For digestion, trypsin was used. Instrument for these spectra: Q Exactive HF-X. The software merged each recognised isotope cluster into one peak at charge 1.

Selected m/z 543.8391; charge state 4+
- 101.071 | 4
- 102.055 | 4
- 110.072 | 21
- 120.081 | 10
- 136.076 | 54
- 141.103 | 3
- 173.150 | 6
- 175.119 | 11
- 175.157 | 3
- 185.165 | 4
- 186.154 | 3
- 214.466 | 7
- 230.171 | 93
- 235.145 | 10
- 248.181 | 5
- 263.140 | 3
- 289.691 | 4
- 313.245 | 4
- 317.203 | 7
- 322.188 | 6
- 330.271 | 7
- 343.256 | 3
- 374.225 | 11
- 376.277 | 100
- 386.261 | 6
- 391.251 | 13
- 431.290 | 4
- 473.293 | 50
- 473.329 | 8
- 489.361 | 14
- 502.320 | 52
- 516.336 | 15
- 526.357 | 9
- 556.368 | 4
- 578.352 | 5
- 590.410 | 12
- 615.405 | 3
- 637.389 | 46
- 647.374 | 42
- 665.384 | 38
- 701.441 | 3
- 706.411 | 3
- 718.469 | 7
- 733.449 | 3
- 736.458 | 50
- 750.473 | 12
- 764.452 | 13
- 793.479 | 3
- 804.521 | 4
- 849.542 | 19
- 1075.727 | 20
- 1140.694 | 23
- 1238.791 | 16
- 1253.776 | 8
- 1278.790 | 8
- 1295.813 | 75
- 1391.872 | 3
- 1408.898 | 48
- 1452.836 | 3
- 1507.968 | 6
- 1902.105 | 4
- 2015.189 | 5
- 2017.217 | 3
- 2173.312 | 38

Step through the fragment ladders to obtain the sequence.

The precursor at m/z 543.8391, charge 4+, has a neutral mass of 2171.327 Da.

y series, reading in from the C-terminus, initial value water plus a proton (19.018):
y1 376.277: +357.259 = K(+229.16)
y2 489.361: +113.084 = L/I
y3 590.410: +101.049 = T
y4 718.469: +128.059 = Q
y5 1075.727: +357.258 = K(+229.16)
y6 1238.791: +163.064 = Y
y7 1295.813: +57.022 = G
y8 1408.898: +113.085 = L/I
y9 1507.968: +99.070 = V
From the end of the y ladder to the whole peptide (MH+): 664.37 = a gap, left open

b series, reading in from the N-terminus, initial value a proton (1.007):
b(n) 502.320: +501.313 = a gap, left open
b(n) 665.384: +163.064 = Y
b(n) 764.452: +99.068 = V

Sequence with mass gaps: [gap 501.313]YVLGYK[TMT6plex]QTLK[TMT6plex]. L = Leu or Ile.

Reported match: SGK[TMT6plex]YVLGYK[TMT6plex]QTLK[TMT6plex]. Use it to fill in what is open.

Gap 501.313 -> SGK[TMT6plex] (501.311)
Peptide mass: 2171.329 Da (calculated).

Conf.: very strong, 99%
Ions assigned: 101.071 (imm(Q)) | 136.076 (imm(Y)) | 230.171 (intact tag) | 235.145 (int. YV-CO) | 263.140 (int. YV) | 376.277 (y1) | 489.361 (y2) | 502.320 (b3) | 578.352 (int. GK[TMT6plex]Y) | 590.410 (y3) | 637.389 (a4) | 647.374 (b4-H2O) | 665.384 (b4) | 701.441 (y4-NH3) | 706.411 (int. GYK[TMT6plex]Q) | 718.469 (y4) | 736.458 (a5) | 764.452 (b5) | 1075.727 (y5) | 1238.791 (y6) | 1278.790 (y7-NH3) | 1295.813 (y7) | 1391.872 (y8-NH3) | 1408.898 (y8) | 1507.968 (y9)